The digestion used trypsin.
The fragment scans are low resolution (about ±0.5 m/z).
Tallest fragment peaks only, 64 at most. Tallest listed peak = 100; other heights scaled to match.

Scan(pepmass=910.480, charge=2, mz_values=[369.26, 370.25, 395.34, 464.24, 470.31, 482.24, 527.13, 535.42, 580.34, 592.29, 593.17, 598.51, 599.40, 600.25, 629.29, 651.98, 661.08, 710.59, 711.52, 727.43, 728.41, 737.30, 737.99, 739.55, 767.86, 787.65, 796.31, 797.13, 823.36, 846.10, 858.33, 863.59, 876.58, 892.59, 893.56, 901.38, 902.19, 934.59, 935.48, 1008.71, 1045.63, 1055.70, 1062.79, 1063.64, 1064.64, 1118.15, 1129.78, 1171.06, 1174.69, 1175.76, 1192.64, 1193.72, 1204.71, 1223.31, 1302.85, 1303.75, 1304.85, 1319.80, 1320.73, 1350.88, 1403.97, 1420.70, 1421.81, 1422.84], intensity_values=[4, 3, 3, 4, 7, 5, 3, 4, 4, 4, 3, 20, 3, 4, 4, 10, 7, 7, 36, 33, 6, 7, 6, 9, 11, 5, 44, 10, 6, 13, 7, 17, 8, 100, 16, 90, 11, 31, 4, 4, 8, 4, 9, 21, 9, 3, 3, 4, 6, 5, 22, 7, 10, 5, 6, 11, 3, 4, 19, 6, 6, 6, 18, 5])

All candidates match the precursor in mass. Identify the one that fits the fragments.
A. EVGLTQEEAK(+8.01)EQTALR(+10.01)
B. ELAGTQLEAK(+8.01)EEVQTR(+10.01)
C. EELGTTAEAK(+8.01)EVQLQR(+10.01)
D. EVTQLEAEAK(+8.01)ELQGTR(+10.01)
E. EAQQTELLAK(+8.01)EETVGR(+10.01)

Select A (EVGLTQEEAK(+8.01)EQTALR(+10.01)). The counts of b and y ions that match are 16 for A, 3 for B, 3 for C, 4 for D and 1 for E.

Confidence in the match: 99%
Annotation: y3+ at 369.26; y4+ at 470.31; b5-H2O+ at 482.24; y5-H2O+ at 580.34; y5+ at 598.51; y5+ 13C at 599.40; y11-H2O++ at 651.98; y11++ at 661.08; y12++ at 711.52; y6+ at 727.43; y6+ 13C at 728.41; b7-H2O+ at 739.55; y13++ at 767.86; y14++ at 796.31; y15++ at 846.10; y7+ at 863.59; precursor-H2O++ at 901.38; y8+ at 934.59; y8+ 13C at 935.48; y9-H2O+ at 1045.63; y9+ at 1063.64; y9+ 13C at 1064.64; y10-H2O+ at 1174.69; y10-H2O+ 13C at 1175.76; y10+ at 1192.64; y10+ 13C at 1193.72; b11-H2O+ at 1204.71; y11-NH3+ at 1303.75; y11-NH3+ 13C at 1304.85; y11+ at 1320.73; y12+ at 1421.81; y12+ 13C at 1422.84